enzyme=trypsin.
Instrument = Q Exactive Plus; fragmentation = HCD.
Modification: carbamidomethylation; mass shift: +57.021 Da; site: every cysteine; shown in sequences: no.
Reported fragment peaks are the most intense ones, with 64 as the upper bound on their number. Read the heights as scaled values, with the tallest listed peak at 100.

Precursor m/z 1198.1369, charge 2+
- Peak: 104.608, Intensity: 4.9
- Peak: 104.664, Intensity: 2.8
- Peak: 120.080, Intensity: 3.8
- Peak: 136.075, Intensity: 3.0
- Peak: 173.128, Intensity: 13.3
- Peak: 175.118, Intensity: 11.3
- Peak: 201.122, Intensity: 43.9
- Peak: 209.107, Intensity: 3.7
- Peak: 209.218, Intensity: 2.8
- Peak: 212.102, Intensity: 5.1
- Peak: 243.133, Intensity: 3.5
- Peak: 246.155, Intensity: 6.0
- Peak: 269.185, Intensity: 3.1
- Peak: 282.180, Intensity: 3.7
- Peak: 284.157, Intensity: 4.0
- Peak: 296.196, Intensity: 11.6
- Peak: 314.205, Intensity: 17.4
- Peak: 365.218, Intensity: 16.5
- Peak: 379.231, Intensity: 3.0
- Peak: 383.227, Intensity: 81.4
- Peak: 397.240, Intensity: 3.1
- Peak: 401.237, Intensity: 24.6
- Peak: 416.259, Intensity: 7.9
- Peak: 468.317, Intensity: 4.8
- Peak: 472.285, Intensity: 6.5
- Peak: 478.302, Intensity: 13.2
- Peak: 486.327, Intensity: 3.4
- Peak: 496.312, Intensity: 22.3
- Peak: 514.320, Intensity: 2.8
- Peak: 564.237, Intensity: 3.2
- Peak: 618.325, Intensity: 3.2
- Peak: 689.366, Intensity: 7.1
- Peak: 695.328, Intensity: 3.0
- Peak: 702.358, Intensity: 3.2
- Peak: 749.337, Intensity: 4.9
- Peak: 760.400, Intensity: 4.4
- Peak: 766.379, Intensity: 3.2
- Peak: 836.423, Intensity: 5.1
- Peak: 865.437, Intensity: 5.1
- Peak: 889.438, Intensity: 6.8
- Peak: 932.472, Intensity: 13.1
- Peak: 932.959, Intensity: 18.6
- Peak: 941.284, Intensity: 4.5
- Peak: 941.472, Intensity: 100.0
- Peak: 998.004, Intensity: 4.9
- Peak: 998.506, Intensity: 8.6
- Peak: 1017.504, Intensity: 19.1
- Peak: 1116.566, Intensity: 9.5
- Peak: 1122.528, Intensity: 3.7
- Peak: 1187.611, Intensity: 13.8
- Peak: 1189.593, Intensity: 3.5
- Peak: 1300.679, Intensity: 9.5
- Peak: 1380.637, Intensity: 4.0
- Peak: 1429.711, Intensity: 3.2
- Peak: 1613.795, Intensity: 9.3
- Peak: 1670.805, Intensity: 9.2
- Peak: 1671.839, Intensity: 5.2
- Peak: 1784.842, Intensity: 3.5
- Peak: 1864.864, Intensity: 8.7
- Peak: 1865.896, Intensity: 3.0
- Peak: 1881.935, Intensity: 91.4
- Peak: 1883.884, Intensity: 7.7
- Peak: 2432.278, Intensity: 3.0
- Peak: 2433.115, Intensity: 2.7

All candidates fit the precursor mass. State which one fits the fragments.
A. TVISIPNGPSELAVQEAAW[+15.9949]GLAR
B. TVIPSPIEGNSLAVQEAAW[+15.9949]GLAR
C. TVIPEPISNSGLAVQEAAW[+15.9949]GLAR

Choose A, TVISIPNGPSELAVQEAAW[+15.9949]GLAR.

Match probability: 0.90
Fragment assignments: a2 (173.128), y1 (175.118), b2 (201.122), internal-PN (212.102), internal-EL (243.133), y2 (246.155), b3-H2O (296.196), b3 (314.205), b4-H2O (383.227), b4 (401.237), y4 (416.259), a5 (486.327), b5-H2O (496.312), b5 (514.320), y5 (618.325), y6 (689.366), y7 (760.400), y8 (889.438), y18-H2O 2+ (932.472), y18-NH3 2+ (932.959), y18 2+ (941.472), y19 2+ (998.004), y19 2+ isotope (998.506), y9 (1017.504), y10 (1116.566), y11 (1187.611), y12 (1300.679), y18 (1881.935)